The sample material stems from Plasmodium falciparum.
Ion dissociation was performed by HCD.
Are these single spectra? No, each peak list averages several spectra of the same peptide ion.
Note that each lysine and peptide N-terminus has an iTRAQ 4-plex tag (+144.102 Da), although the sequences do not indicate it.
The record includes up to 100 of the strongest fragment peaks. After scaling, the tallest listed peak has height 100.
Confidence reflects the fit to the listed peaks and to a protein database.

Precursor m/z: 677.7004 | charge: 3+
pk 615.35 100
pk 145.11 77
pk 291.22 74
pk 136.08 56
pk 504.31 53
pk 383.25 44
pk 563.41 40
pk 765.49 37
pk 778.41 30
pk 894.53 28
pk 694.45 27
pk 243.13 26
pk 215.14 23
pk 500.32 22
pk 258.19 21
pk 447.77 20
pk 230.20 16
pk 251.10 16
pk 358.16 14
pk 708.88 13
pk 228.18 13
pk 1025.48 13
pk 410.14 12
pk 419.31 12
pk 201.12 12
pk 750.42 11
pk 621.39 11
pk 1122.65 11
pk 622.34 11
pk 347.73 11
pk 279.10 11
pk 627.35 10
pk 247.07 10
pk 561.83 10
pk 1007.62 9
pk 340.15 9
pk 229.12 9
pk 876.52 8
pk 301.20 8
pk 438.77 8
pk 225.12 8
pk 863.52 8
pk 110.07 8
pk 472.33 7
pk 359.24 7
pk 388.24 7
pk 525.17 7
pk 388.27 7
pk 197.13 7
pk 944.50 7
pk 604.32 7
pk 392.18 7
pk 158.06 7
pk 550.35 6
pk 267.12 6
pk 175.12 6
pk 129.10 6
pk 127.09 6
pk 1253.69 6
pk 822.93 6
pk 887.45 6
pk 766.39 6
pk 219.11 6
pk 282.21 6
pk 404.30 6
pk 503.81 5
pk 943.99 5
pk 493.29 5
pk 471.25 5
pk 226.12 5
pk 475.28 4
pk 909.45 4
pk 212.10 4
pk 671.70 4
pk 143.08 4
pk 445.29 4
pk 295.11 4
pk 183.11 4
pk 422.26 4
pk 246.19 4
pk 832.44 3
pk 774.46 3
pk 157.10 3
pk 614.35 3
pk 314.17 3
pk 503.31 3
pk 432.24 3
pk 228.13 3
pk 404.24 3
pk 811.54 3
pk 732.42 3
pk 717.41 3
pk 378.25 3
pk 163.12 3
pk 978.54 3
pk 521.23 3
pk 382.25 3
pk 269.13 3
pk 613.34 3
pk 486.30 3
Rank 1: LELDYMDIEAMKK, probability 99%
Modified residues: only the fixed ones; Molecular formula: C82[13C]9H151N18[15N]3O26S2; Monoisotopic mass: 2030.0794 Da; Matched intensity: 79%; Bond coverage: 12 of 12
Annotation:
| m/z | ion |
|---|---|
| 291.22 | y1 |
| 563.41 | y2 |
| 282.21 | y2++ |
| 694.45 | y3 |
| 347.73 | y3++ |
| 765.49 | y4 |
| 383.25 | y4++ |
| 894.53 | y5 |
| 447.77 | y5++ |
| 1007.62 | y6 |
| 504.31 | y6++ |
| 1122.65 | y7 |
| 561.83 | y7++ |
| 1253.69 | y8 |
| 627.35 | y8++ |
| 708.88 | y9++ |
| 766.39 | y10++ |
| 822.93 | y11++ |
| 887.45 | y12++ |
| 258.19 | b1 |
| 500.32 | b3 |
| 615.35 | b4 |
| 778.41 | b5 |
| 909.45 | b6 |
| 876.52 | y5-H2O |
| 438.77 | y5-H2O++ |
| 230.20 | a1 |
| 359.24 | a2 |
| 472.33 | a3 |
| 750.42 | a5 |
| 671.70 | parent-H2O+++ |
| 201.12 | int LD-CO |
| 215.14 | int EL-CO |
| 225.12 | int EL-H2O |
| 229.12 | int LD |
| 243.13 | int EL |
| 247.07 | int MD |
| 251.10 | int DY-CO |
| 267.12 | int YM-CO |
| 279.10 | int DY |
| 295.11 | int YM |
| 314.17 | int IEA |
| 340.15 | int ELD-H2O |
| 358.16 | int ELD |
| 392.18 | int LDY |
| 404.24 | int MK |
| 410.14 | int DYM |
| 475.28 | int AMK |
| 521.23 | int ELDY |
| 525.17 | int DYMD |
| 604.32 | int EAMK |
| 136.08 | Imm-Y |
| 145.11 | cleaved tag |